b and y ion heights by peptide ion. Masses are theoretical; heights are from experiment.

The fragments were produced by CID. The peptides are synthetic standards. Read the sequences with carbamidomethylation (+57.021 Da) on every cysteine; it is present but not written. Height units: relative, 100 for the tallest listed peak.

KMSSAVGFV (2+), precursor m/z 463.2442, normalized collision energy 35
217.607,1% "b4^2"|260.143,5% "b2"|265.155,12% "y2"|322.176,41% "y3"|331.171,3% "b7^2"
347.175,5% "b3"|404.705,76% "b8^2"|421.245,14% "y4"|434.207,3% "b4"|492.282,2% "y5"
505.244,16% "b5"|579.314,4% "y6"|604.312,95% "b6"|661.334,36% "b7"|666.346,5% "y7"
808.402,100% "b8"

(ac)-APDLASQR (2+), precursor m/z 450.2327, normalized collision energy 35
175.119,1% "y1"|303.178,1% "y2"|326.135,1% "b3"|390.210,6% "y3"|393.709,100% "y7^2"
439.219,5% "b4"|461.247,6% "y4"|510.256,6% "b5"|574.331,1% "y5"|597.288,2% "b6"
725.346,1% "b7"

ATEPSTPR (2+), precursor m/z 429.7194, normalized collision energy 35
173.092,7% "b2"|175.119,10% "y1"|230.629,2% "y4^2"|272.172,15% "y2"|279.156,9% "y5^2"
302.135,14% "b3"|343.677,20% "y6^2"|373.219,4% "y3"|394.201,5% "y7^2"|399.187,7% "b4"
460.251,4% "y4"|486.219,2% "b5"|557.304,100% "y5"|587.267,5% "b6"|684.320,6% "b7"
686.347,11% "y6"

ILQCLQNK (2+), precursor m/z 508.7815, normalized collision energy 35
227.175,27% "b2"|261.156,13% "y2"|355.234,18% "b3"|389.214,13% "y3"|395.697,49% "y6^2"
452.239,17% "y7^2"|502.298,15% "y4"|515.265,3% "b4"|628.349,18% "b5"|662.329,51% "y5"
756.407,16% "b6"|790.388,100% "y6"|870.450,9% "b7"|903.472,7% "y7"